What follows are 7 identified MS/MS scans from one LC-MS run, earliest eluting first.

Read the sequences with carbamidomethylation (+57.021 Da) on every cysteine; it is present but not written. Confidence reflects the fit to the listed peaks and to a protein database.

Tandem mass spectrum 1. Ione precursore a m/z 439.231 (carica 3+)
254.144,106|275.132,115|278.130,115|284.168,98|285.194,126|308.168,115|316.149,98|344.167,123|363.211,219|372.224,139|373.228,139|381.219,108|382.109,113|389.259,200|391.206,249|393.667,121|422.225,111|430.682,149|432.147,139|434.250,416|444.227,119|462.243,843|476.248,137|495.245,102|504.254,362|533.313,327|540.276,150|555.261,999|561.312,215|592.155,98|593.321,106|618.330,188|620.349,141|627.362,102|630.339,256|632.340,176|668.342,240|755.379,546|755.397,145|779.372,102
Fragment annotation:
- y(5)+, 555.26
- b(5)+, 462.24
- y(7)+, 755.38
- a(5)+, 434.25
- a(6)+, 533.31
- b(7)-H2O+, 630.34
- b(4)+, 391.21
- y(6)+, 668.34
- a(4)+, 363.21
- b(6)+, 561.31
- b(5)-H2O+, 444.23
- y(5)++, 278.13
- y(4)-H2O+, 422.23
- b(8)++, 381.22
- int SID, 316.15
Assignment: HGPVAVSIDAGHR, probability 90%
Intensity explained: 58% | Bonds covered: 5 of 12 | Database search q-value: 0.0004 | Precursor neutral mass: 1314.671 Da

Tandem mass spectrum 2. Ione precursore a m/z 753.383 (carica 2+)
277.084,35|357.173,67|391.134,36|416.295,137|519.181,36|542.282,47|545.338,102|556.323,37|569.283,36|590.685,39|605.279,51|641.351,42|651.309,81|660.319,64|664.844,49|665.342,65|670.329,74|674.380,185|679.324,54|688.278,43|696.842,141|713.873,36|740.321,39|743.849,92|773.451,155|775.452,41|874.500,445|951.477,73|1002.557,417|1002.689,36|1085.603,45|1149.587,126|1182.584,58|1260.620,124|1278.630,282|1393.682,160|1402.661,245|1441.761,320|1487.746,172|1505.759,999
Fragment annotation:
- prec+, 1505.76
- y(7)+, 874.50
- y(9)+, 1002.56
- y(11)+, 1278.63
- y(5)+, 674.38
- y(6)+, 773.45
- y(12)++, 696.84
- y(3)+, 416.30
- y(10)+, 1149.59
- y(11)-H2O+, 1260.62
- y(4)+, 545.34
- b(3)+, 357.17
- y(12)-CH4SO++ iso1, 665.34
- y(12)-CH4SO++, 664.84
- int EM[+15.9949], 277.08
Assignment: LNEM[+15.9949]GATVEELKR, probability 99%
Intensity explained: 63% | Bonds covered: 9 of 12 | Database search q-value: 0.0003 | Precursor neutral mass: 1504.751 Da

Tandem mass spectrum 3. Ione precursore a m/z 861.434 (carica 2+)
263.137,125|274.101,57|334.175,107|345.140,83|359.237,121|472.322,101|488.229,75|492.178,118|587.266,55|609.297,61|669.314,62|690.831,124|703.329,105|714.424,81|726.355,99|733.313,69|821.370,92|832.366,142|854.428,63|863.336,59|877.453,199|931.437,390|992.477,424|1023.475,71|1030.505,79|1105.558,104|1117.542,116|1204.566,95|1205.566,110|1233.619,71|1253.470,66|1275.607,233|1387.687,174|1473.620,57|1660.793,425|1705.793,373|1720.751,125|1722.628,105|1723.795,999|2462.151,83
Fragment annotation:
- y(8)+, 931.44
- y(12)+, 1275.61
- y(7)+, 832.37
- b(2)+, 263.14
- y(10)+, 1117.54
- y(11)+ iso1, 1205.57
- b(3)+, 334.18
- y(6)+, 703.33
- y(11)+, 1204.57
- int ETN, 345.14
- y(9)+, 1030.51
- y(4)+, 488.23
Assignment: YVAIASSVVETNDPEK, probability 99%
Intensity explained: 27% | Bonds covered: 10 of 15 | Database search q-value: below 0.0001 | Precursor neutral mass: 1720.853 Da

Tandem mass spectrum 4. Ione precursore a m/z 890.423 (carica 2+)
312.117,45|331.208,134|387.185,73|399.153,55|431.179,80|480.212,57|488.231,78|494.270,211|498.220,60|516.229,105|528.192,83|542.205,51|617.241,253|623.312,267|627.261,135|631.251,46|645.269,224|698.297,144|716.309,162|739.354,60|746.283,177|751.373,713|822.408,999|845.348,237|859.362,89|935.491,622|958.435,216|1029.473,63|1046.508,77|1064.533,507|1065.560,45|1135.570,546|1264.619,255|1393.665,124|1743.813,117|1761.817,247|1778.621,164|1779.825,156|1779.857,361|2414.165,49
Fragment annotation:
- y(7)+, 822.41
- y(6)+, 751.37
- y(8)+, 935.49
- y(10)+, 1135.57
- y(9)+, 1064.53
- y(5)+, 623.31
- y(11)+, 1264.62
- b(8)+, 845.35
- b(6)+, 645.27
- b(9)+, 958.44
- y(4)+, 494.27
- b(7)+, 716.31
- prec+, 1779.83
- b(7)-H2O+, 698.30
- b(6)-H2O+, 627.26
- y(3)+, 331.21
- y(12)+, 1393.67
- b(5)+, 516.23
- int ATEE, 431.18
- a(5)+, 488.23
- b(4)+, 387.19
- b(10)+, 1029.47
- b(5)-H2O+, 498.22
Assignment: VDATEEAELAQEYGVR, probability 99%
Intensity explained: 76% | Bonds covered: 10 of 15 | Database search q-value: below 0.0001 | From protein: Protein disulfide-isomerase (P4HB, A0A674DRI7) | Precursor neutral mass: 1778.831 Da

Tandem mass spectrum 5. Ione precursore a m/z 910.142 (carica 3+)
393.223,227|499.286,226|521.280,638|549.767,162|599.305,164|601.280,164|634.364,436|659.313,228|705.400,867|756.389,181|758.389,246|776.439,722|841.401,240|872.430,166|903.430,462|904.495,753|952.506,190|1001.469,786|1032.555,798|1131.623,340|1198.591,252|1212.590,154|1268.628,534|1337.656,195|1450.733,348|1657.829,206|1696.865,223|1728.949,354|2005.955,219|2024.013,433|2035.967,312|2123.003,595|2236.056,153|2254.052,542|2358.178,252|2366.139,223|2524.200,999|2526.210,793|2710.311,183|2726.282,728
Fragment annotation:
- y(6)+, 705.40
- y(9)+, 1032.56
- b(9)+, 1001.47
- y(8)+, 904.50
- y(7)+, 776.44
- y(4)+, 521.28
- b(12)+, 1268.63
- y(5)+, 634.36
- b(19)+, 2024.01
- b(14)-H2O+, 1450.73
- y(10)+, 1131.62
- y(21)+, 2358.18
- b(7)+, 758.39
- b(6)+, 659.31
- y(3)+, 393.22
- b(5)+, 499.29
- b(16)+, 1696.87
- b(13)-H2O+, 1337.66
- b(8)+, 872.43
Assignment: SAVIQCVNEPVASLEVQQAAIQAFR, probability 99%
Intensity explained: 54% | Bonds covered: 15 of 24 | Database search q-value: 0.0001 | From protein: Apolipoprotein Bb, tandem duplicate 1 (APOB, A0A674EIG2) | Precursor neutral mass: 2727.404 Da

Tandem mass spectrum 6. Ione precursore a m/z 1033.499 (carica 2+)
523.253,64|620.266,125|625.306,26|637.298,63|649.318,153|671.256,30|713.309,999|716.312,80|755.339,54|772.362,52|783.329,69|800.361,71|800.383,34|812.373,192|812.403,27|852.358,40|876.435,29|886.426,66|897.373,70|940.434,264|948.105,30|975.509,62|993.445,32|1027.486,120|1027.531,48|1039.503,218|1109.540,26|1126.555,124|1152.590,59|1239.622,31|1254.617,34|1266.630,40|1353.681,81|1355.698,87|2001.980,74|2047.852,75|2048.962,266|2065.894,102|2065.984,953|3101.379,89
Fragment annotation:
- y(5)+, 713.31
- prec+, 2065.98
- y(7)+, 940.43
- y(8)+, 1039.50
- y(6)+, 812.37
- b(5)-NH3+, 620.27
- b(9)+, 1126.56
- b(8)+, 1027.49
- b(11)+, 1353.68
- b(6)+, 800.36
- b(7)-NH3+, 897.37
- b(6)-NH3+, 783.33
- y(14)++, 886.43
- b(4)+, 523.25
- b(5)+, 637.30
- y(8)-CH4SO+, 975.51
- y(9)+, 1152.59
- a(6)+, 772.36
- y(10)+, 1266.63
- b(10)+, 1254.62
- y(7)-CH4SO+, 876.44
- y(10)-NH3++, 625.31
Assignment: FFIDNYNIVQVPM[+15.9949]M[+15.9949]FR, probability 99%
Intensity explained: 75% | Bonds covered: 9 of 15 | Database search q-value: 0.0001 | Precursor neutral mass: 2064.983 Da

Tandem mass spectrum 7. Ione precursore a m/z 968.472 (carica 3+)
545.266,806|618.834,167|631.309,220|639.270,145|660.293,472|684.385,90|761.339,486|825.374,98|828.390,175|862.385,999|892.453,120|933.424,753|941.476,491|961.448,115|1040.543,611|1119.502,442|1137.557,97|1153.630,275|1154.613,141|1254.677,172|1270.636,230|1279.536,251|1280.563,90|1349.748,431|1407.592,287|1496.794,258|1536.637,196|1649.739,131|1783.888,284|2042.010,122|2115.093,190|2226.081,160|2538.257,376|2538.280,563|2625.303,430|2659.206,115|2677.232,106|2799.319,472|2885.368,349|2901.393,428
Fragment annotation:
- y(8)+, 862.39
- y(5)+, 545.27
- y(9)+, 933.42
- b(10)+, 1040.54
- b(9)+, 941.48
- y(7)+, 761.34
- y(6)+, 660.29
- y(10)+, 1119.50
- b(13)-H2O+, 1349.75
- y(12)+, 1407.59
- b(11)+, 1153.63
- b(14)+, 1496.79
- y(11)+, 1279.54
- b(6)+, 631.31
- y(13)+, 1536.64
- b(12)+, 1254.68
- b(20)-H2O+, 2226.08
- y(14)+, 1649.74
- b(18)+, 2042.01
- y(24)-H2O+, 2659.21
- y(24)+, 2677.23
- y(14)++, 825.37
Assignment: ILGMTDPNVVLTLEQCWATTDPTGDR, probability 99%
Intensity explained: 64% | Bonds covered: 15 of 25 | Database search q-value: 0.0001 | Precursor neutral mass: 2902.394 Da

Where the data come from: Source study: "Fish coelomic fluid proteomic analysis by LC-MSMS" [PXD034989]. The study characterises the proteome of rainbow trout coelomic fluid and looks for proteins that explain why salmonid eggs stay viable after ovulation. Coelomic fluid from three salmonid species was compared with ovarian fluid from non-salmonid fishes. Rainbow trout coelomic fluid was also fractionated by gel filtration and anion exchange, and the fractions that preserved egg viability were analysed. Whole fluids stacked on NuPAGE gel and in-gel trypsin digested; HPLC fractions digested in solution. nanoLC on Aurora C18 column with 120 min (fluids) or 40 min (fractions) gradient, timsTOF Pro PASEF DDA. The digestion used trypsin. The measurements were made on timsTOF Pro.